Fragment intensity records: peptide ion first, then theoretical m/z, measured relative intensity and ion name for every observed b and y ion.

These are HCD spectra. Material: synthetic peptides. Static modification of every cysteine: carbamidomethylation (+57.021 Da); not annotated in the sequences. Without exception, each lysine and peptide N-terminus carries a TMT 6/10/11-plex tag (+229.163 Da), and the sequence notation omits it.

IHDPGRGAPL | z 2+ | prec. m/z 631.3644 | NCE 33
MZ=229.155; relInt=11.0; ann=y2
MZ=343.254; relInt=15.0; ann=b1
MZ=453.261; relInt=3.0; ann=b6^2
MZ=460.241; relInt=2.0; ann=y9^2
MZ=480.313; relInt=5.0; ann=b2
MZ=481.772; relInt=1.0; ann=b7^2
MZ=517.291; relInt=4.0; ann=b8^2
MZ=565.817; relInt=1.0; ann=b9^2
MZ=595.340; relInt=85.0; ann=b3
MZ=667.389; relInt=100.0; ann=y7
MZ=782.416; relInt=2.0; ann=y8
MZ=919.474; relInt=5.0; ann=y9
MZ=1033.574; relInt=1.0; ann=b8

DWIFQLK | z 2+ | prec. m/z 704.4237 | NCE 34
MZ=345.197; relInt=100.0; ann=b1
MZ=376.276; relInt=64.0; ann=y1
MZ=489.360; relInt=47.0; ann=y2
MZ=531.276; relInt=76.0; ann=b2
MZ=617.418; relInt=40.0; ann=y3
MZ=644.361; relInt=73.0; ann=b3
MZ=764.487; relInt=97.0; ann=y4
MZ=791.429; relInt=37.0; ann=b4
MZ=877.571; relInt=34.0; ann=y5
MZ=919.488; relInt=45.0; ann=b5
MZ=1032.572; relInt=24.0; ann=b6
MZ=1063.650; relInt=41.0; ann=y6

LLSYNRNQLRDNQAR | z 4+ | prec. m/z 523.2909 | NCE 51
MZ=175.119; relInt=74.0; ann=y1
MZ=246.156; relInt=16.0; ann=y2
MZ=343.254; relInt=100.0; ann=b1
MZ=374.215; relInt=10.0; ann=y3
MZ=380.196; relInt=1.0; ann=y6^2
MZ=436.738; relInt=4.0; ann=y7^2
MZ=456.338; relInt=55.0; ann=b2
MZ=488.258; relInt=42.0; ann=y4
MZ=488.793; relInt=9.0; ann=b6^2
MZ=500.768; relInt=2.0; ann=y8^2
MZ=534.969; relInt=4.0; ann=b11^3
MZ=543.370; relInt=42.0; ann=b3
MZ=545.814; relInt=7.0; ann=b7^2
MZ=557.789; relInt=3.0; ann=y9^2
MZ=572.983; relInt=2.0; ann=b12^3
MZ=603.284; relInt=18.0; ann=y5
MZ=609.843; relInt=7.0; ann=b8^2
MZ=666.385; relInt=2.0; ann=b9^2
MZ=706.434; relInt=4.0; ann=b4
MZ=820.477; relInt=4.0; ann=b5

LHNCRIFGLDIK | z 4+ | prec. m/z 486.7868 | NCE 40
MZ=240.660; relInt=3.0; ann=b2^2
MZ=297.682; relInt=2.0; ann=b3^2
MZ=304.167; relInt=7.0; ann=b5^3
MZ=341.862; relInt=2.0; ann=b6^3
MZ=343.254; relInt=16.0; ann=b1
MZ=376.276; relInt=100.0; ann=y1
MZ=377.697; relInt=2.0; ann=b4^2
MZ=409.892; relInt=3.0; ann=b8^3
MZ=455.748; relInt=24.0; ann=b5^2
MZ=480.313; relInt=7.0; ann=b2
MZ=489.360; relInt=27.0; ann=y2
MZ=512.290; relInt=5.0; ann=b6^2
MZ=585.824; relInt=10.0; ann=b7^2
MZ=594.356; relInt=4.0; ann=b3
MZ=604.387; relInt=16.0; ann=y3
MZ=614.335; relInt=35.0; ann=b8^2
MZ=670.877; relInt=4.0; ann=b9^2
MZ=728.390; relInt=18.0; ann=b10^2
MZ=732.913; relInt=1.0; ann=y10^2
MZ=754.387; relInt=2.0; ann=b4
MZ=1227.662; relInt=3.0; ann=b8

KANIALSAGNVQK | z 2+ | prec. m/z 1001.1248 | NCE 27
MZ=376.276; relInt=100.0; ann=y1
MZ=504.334; relInt=81.0; ann=y2
MZ=587.428; relInt=78.0; ann=b1
MZ=603.403; relInt=25.0; ann=y3
MZ=642.906; relInt=6.0; ann=b9^2
MZ=658.465; relInt=30.0; ann=b2
MZ=699.927; relInt=11.0; ann=b10^2
MZ=717.446; relInt=15.0; ann=y4
MZ=749.461; relInt=23.0; ann=b11^2
MZ=772.508; relInt=23.0; ann=b3
MZ=774.467; relInt=48.0; ann=y5
MZ=813.491; relInt=27.0; ann=b12^2
MZ=845.504; relInt=32.0; ann=y6
MZ=885.592; relInt=51.0; ann=b4
MZ=932.536; relInt=76.0; ann=y7
MZ=956.629; relInt=50.0; ann=b5
MZ=1045.620; relInt=32.0; ann=y8
MZ=1069.713; relInt=49.0; ann=b6
MZ=1116.657; relInt=56.0; ann=y9
MZ=1156.745; relInt=15.0; ann=b7
MZ=1227.782; relInt=20.0; ann=b8
MZ=1229.741; relInt=11.0; ann=y10
MZ=1343.784; relInt=20.0; ann=y11
MZ=1398.847; relInt=16.0; ann=b10
MZ=1414.822; relInt=33.0; ann=y12
MZ=1497.915; relInt=21.0; ann=b11
MZ=1625.974; relInt=20.0; ann=b12

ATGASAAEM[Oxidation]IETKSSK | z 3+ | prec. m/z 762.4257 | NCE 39
MZ=301.207; relInt=100.0; ann=b1
MZ=376.276; relInt=75.0; ann=y1
MZ=402.255; relInt=47.2; ann=b2
MZ=454.302; relInt=61.1; ann=y4^2
MZ=459.276; relInt=38.9; ann=b3
MZ=463.308; relInt=38.9; ann=y2
MZ=504.826; relInt=77.8; ann=y5^2
MZ=530.314; relInt=58.3; ann=b4
MZ=550.340; relInt=77.8; ann=y3
MZ=569.348; relInt=22.2; ann=y6^2
MZ=617.346; relInt=63.9; ann=b5
MZ=625.890; relInt=25.0; ann=y7^2
MZ=688.383; relInt=72.2; ann=b6
MZ=759.420; relInt=63.9; ann=b7
MZ=763.929; relInt=38.9; ann=y9^2
MZ=888.462; relInt=61.1; ann=b8
MZ=1008.645; relInt=13.9; ann=y5
MZ=1137.688; relInt=16.7; ann=y6

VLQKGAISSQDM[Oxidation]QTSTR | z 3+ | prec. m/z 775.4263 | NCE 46
MZ=175.119; relInt=61.0; ann=y1
MZ=276.167; relInt=17.0; ann=y2
MZ=329.239; relInt=100.0; ann=b1
MZ=363.199; relInt=31.0; ann=y3
MZ=442.323; relInt=48.0; ann=b2
MZ=464.246; relInt=14.0; ann=y4
MZ=464.323; relInt=15.0; ann=b4^2
MZ=492.834; relInt=28.0; ann=b5^2
MZ=528.352; relInt=60.0; ann=b6^2
MZ=570.381; relInt=31.0; ann=b3
MZ=584.895; relInt=22.0; ann=b7^2
MZ=592.305; relInt=18.0; ann=y5
MZ=628.411; relInt=15.0; ann=b8^2
MZ=671.927; relInt=8.0; ann=b9^2
MZ=735.956; relInt=7.0; ann=b10^2
MZ=793.469; relInt=16.0; ann=b11^2
MZ=984.661; relInt=4.0; ann=b5

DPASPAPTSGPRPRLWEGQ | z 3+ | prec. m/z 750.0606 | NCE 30
MZ=345.197; relInt=87.5; ann=b1
MZ=600.319; relInt=25.0; ann=b4
MZ=682.362; relInt=25.0; ann=b12^2
MZ=768.409; relInt=25.0; ann=b6
MZ=952.492; relInt=100.0; ann=y18^2

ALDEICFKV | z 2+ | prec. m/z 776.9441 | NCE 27
MZ=301.207; relInt=28.0; ann=b1
MZ=414.291; relInt=34.0; ann=b2
MZ=529.318; relInt=100.0; ann=b3
MZ=658.361; relInt=33.0; ann=b4
MZ=718.405; relInt=96.0; ann=b8^2
MZ=771.445; relInt=55.0; ann=b5
MZ=782.443; relInt=43.0; ann=y4
MZ=895.527; relInt=22.0; ann=y5
MZ=931.476; relInt=22.0; ann=b6
MZ=1024.570; relInt=84.0; ann=y6
MZ=1139.597; relInt=28.0; ann=y7
MZ=1252.681; relInt=36.0; ann=y8

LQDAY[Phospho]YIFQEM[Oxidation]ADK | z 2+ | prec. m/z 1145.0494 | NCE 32
MZ=343.254; relInt=12.0; ann=b1
MZ=376.276; relInt=33.0; ann=y1
MZ=471.313; relInt=9.0; ann=b2
MZ=491.303; relInt=5.0; ann=y2
MZ=562.340; relInt=5.0; ann=y3
MZ=586.340; relInt=30.0; ann=b3
MZ=657.377; relInt=7.0; ann=b4
MZ=709.375; relInt=2.0; ann=y4
MZ=838.418; relInt=3.0; ann=y5
MZ=900.407; relInt=7.0; ann=b5
MZ=966.476; relInt=3.0; ann=y6
MZ=1063.470; relInt=8.0; ann=b6
MZ=1113.545; relInt=100.0; ann=y7
MZ=1176.554; relInt=10.0; ann=b7
MZ=1226.629; relInt=2.0; ann=y8
MZ=1323.622; relInt=5.0; ann=b8
MZ=1389.692; relInt=2.0; ann=y9
MZ=1451.681; relInt=3.0; ann=b9
MZ=1580.724; relInt=3.0; ann=b10
MZ=1703.759; relInt=3.0; ann=y11
MZ=1913.823; relInt=2.0; ann=b13

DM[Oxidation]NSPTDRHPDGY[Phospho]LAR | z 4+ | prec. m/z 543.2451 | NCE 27
MZ=175.119; relInt=3.0; ann=y1
MZ=345.197; relInt=5.0; ann=b1
MZ=388.849; relInt=10.0; ann=y9^3
MZ=427.191; relInt=3.0; ann=y10^3
MZ=433.870; relInt=1.0; ann=b9^3
MZ=436.189; relInt=82.0; ann=y7^2
MZ=492.233; relInt=8.0; ann=b2
MZ=493.224; relInt=28.0; ann=y12^3
MZ=504.563; relInt=10.0; ann=b11^3
MZ=522.235; relInt=6.0; ann=y13^3
MZ=560.249; relInt=2.0; ann=y14^3
MZ=581.772; relInt=6.0; ann=b8^2
MZ=582.769; relInt=4.0; ann=y9^2
MZ=604.580; relInt=3.0; ann=b13^3
MZ=606.275; relInt=19.0; ann=b3
MZ=609.261; relInt=3.0; ann=y15^3
MZ=640.283; relInt=4.0; ann=y10^2
MZ=642.275; relInt=4.0; ann=b14^3
MZ=650.301; relInt=54.0; ann=b9^2
MZ=659.291; relInt=10.0; ann=y5
MZ=690.806; relInt=15.0; ann=y11^2
MZ=693.307; relInt=10.0; ann=b4
MZ=739.333; relInt=100.0; ann=y12^2
MZ=774.318; relInt=4.0; ann=y6
MZ=782.849; relInt=3.0; ann=y13^2
MZ=871.371; relInt=2.0; ann=y7
MZ=1006.435; relInt=2.0; ann=b7

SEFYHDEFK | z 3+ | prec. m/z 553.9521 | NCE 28
MZ=376.276; relInt=100.0; ann=y1
MZ=446.245; relInt=13.0; ann=b2
MZ=447.221; relInt=54.0; ann=b5^2
MZ=452.740; relInt=54.0; ann=y5^2
MZ=504.735; relInt=86.0; ann=b6^2
MZ=523.344; relInt=61.0; ann=y2
MZ=534.272; relInt=11.0; ann=y6^2
MZ=569.256; relInt=69.0; ann=b7^2
MZ=593.313; relInt=38.0; ann=b3
MZ=607.806; relInt=7.0; ann=y7^2
MZ=642.790; relInt=5.0; ann=b8^2
MZ=652.387; relInt=90.0; ann=y3
MZ=756.377; relInt=93.0; ann=b4
MZ=767.414; relInt=95.0; ann=y4
MZ=904.473; relInt=9.0; ann=y5